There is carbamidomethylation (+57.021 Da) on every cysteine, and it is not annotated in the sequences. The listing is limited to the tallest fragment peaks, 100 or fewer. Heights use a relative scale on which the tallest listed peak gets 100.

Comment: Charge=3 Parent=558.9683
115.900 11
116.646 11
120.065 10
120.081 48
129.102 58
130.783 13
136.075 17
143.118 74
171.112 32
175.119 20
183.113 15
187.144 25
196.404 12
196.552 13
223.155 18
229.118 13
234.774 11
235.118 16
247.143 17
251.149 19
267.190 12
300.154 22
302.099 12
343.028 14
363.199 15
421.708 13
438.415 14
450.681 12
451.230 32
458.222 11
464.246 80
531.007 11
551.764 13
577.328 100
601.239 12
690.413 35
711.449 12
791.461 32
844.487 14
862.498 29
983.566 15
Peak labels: a2 at 143.118 | b2 at 171.112 | y1 at 175.119 | internal VE at 229.118 | b3 at 300.154 | internal DGE at 302.099 | y3 at 363.199 | y4 at 464.246 | y5 at 577.328 | y6 at 690.413 | y7 at 791.461 | y8-H2O at 844.487 | y8 at 862.498
Putative peptide: AVEVDGELATILTSTR 0.99
Mods: none
Intensity explained: 50%
Order not shown by the fragments: A1-V2, V4-L8, S14-T15

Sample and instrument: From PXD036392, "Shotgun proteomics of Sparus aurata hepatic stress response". The sample analysed here came from Sparus aurata. Enzyme: trypsin. Spectra from Q Exactive.